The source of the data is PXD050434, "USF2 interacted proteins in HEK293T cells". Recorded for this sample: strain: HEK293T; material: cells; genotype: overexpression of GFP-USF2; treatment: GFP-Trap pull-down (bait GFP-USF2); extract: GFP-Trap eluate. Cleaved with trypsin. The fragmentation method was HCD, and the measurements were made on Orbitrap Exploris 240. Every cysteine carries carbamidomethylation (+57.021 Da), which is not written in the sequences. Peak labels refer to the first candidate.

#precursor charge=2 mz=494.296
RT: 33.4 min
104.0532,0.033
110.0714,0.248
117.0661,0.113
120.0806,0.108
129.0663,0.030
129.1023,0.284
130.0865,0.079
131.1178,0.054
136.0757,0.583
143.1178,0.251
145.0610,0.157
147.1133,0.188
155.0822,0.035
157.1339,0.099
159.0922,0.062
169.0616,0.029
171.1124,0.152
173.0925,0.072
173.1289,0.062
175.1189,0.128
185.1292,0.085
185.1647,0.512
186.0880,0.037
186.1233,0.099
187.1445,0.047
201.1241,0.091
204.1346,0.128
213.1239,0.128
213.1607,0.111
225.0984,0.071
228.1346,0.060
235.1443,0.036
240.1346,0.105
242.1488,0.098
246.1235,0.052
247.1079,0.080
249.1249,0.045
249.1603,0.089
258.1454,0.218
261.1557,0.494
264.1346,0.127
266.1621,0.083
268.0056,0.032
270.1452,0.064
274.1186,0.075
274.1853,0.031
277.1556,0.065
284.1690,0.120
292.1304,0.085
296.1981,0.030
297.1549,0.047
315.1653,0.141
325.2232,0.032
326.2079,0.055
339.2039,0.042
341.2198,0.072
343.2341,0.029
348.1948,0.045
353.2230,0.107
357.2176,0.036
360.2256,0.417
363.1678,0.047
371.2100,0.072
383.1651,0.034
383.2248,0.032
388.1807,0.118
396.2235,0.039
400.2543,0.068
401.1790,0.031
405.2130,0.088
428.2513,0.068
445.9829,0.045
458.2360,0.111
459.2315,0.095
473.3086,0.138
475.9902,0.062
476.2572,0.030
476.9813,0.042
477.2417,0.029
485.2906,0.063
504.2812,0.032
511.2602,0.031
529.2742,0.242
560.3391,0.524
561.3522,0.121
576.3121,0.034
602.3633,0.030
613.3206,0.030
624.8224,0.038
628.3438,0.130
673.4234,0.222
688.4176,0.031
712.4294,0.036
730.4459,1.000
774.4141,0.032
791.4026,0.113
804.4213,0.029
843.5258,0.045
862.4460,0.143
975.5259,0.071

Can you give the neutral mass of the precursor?
986.577 Da = 2 × (m/z − 1.00728).

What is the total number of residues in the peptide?
11 residues in total.

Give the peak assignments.
y1 +K at 147.1133, y2 +G at 204.1346, y3 +G at 261.1557, y4 +V at 360.2256, y5 +I at 473.3086, y6 +S at 560.3391, y7 +L at 673.4234, y8 +G at 730.4459, y9 +L at 843.5258, b2 +SG at 145.0610, b3 +L at 258.1454, b4 +G at 315.1653, b5 +L at 428.2513, y1-H2O at 129.1023, y1-NH3 at 130.0865, y2-H2O at 186.1233, y8-H2O at 712.4294, y8-NH3^2 at 357.2176, b3-H2O at 240.1346, b4-H2O at 297.1549, a2 at 117.0661, a5 at 400.2543, precursor-H2O^2 at 485.2906, int. GLG at 228.1346, int. GLGL at 341.2198

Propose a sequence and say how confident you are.
- SGLGLSIVGGK (99%)

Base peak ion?
m/z 730.4459 represents y8, namely the last 8 residues (GLSIVGGK), charge 1+.

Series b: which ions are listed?
b2, b3, b4 and b5.